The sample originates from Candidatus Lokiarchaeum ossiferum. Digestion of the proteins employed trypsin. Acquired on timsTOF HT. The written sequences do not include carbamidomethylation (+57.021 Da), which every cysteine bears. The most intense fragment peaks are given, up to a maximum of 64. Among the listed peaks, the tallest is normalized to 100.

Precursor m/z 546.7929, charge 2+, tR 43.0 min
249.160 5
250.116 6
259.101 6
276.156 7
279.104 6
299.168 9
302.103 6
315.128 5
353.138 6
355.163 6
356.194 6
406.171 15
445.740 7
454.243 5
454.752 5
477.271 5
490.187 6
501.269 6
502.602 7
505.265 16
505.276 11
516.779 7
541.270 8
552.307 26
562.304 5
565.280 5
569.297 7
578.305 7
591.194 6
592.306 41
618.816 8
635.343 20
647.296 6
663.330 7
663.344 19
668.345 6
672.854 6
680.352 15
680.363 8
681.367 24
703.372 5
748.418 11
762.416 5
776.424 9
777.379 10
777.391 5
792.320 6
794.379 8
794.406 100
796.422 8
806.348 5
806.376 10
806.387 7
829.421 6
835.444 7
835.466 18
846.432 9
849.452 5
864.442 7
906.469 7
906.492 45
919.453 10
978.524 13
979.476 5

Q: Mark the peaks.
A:
276.16,y2
552.31,y4
680.36,y5
794.41,y6
454.24,y7 2+
978.52,y8
299.17,b3
541.27,b5
663.33,y5-NH3
777.38,y6-NH3
445.74,y7-NH3 2+
356.19,internal INQ
406.17,internal NQY

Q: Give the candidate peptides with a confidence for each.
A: (carb)-AAINQYLEK
Match confidence: very likely

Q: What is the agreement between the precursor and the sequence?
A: From the calculated m/z, 546.7878, an error of +9.3 ppm follows.

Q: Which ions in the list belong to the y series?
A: y2, y4, y5, y6, y7 and y8.

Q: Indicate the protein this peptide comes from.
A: SCP2 domain-containing protein (NEF87_001315, A0ABY6HND2), residues 14 to 22.